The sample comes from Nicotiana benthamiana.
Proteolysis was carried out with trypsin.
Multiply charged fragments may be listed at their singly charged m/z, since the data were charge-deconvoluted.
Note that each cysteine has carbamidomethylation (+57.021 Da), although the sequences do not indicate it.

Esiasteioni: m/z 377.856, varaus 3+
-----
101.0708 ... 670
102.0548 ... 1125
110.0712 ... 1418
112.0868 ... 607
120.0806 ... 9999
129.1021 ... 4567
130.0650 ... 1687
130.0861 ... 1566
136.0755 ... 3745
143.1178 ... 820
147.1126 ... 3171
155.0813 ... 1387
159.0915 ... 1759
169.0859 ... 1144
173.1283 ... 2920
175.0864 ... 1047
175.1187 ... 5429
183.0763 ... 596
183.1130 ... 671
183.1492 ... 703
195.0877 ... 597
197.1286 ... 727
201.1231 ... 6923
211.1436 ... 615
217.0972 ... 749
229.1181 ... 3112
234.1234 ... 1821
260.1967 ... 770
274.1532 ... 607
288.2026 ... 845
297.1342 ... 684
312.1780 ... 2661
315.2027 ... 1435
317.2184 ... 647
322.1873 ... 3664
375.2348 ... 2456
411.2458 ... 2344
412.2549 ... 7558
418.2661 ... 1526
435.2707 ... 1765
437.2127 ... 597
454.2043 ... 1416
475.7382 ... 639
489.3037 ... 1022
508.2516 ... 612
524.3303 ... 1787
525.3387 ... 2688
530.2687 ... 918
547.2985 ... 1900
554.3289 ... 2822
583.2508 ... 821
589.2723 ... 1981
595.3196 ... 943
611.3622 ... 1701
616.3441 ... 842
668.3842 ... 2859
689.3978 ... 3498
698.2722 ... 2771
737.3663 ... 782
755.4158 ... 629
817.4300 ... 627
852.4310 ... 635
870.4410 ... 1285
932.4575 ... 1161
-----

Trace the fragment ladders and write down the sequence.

In neutral form, the 3+ precursor at m/z 377.856 has a mass of 1130.546 Da.

y series, read from the C-terminus, starting from water plus a proton (19.018):
y1 175.1187: +156.1009 = R
y2 312.1780: +137.0593 = H
y3 411.2458: +99.0678 = V
y4 524.3303: +113.0845 = L/I
y5 611.3622: +87.0319 = S
y6 668.3842: +57.0220 = G
y7 755.4158: +87.0316 = S
y8 870.4410: +115.0252 = D
Difference between MH+ and the last y ion: 261.11 = a gap, perhaps F + N

Result: <261.11>DSGSLVHR, incomplete where a mass is shown. Each L may be isoleucine.

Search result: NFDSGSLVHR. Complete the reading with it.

- NF: calculated 261.111, observed 261.11
Whole peptide: calculated 1130.547 Da, measured 1130.546.

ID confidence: firm, 99%
Fragment assignments: immonium F at 120.08, y1 at 175.12, y6 at 668.38, y2 at 312.18, y3 at 411.25, a2 at 234.12, y4 at 524.33, y5 at 611.36, immonium H at 110.07, y8 at 870.44, y8-H2O at 852.43, y7 at 755.42, immonium R-NH3 at 112.09